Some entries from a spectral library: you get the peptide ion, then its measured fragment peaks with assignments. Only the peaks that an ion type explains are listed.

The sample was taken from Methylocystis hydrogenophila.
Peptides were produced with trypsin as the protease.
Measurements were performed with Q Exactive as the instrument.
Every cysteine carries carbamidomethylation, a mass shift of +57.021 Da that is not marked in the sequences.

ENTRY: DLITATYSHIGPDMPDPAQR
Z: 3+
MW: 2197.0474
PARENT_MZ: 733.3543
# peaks
175.119=14 <y1>
187.144=8 <internal-IT-CO>
201.123=76 <a2>
215.139=11 <internal-IT>
229.118=54 <b2>
443.251=9 <b4>
471.268=100 <y4>
667.319=7 <y12²⁺>
683.347=21 <y6>
710.833=7 <y13²⁺>
814.389=22 <y7>
842.890=11 <y15²⁺>
878.410=16 <y16²⁺>
919.929=6 <y17-H2O²⁺>
920.427=9 <y17-NH3²⁺>
928.933=34 <y17²⁺>
985.474=9 <y18²⁺>
1026.468=17 <y9>
1083.489=60 <y10>
1196.574=15 <y11>
Match confidence: very strong, 99%

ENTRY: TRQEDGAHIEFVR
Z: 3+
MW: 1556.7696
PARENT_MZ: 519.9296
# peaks
110.072=100 <imm(H)>
120.081=8 <imm(F)>
175.119=28 <y1>
400.724=39 <y6²⁺>
421.255=20 <y3>
448.205=56 <b8²⁺>
464.754=21 <y8²⁺>
504.746=9 <b9²⁺>
513.927=11 <prec-H2O³⁺>
550.299=72 <y4>
569.268=16 <b10²⁺>
630.284=32 <b5>
642.802=8 <b11²⁺>
663.383=80 <y5>
687.305=16 <b6>
730.348=26 <a7>
758.343=85 <b7>
800.445=10 <y6>
895.402=9 <b8>
Match confidence: very strong, 99%

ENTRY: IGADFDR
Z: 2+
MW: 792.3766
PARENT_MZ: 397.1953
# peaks
86.097=100 <imm(L/I)>
101.071=2 <internal-GA-CO>
120.081=5 <imm(F)>
129.066=1 <internal-GA>
143.118=4 <a2>
158.093=1 <y1-NH3>
159.077=2 <internal-AD-CO>
171.113=10 <b2>
175.119=11 <y1>
187.072=1 <internal-AD>
273.118=2 <y2-NH3>
437.215=11 <y3>
552.240=5 <y4>
623.278=8 <y5>
680.299=29 <y6>
Match confidence: very strong, 99%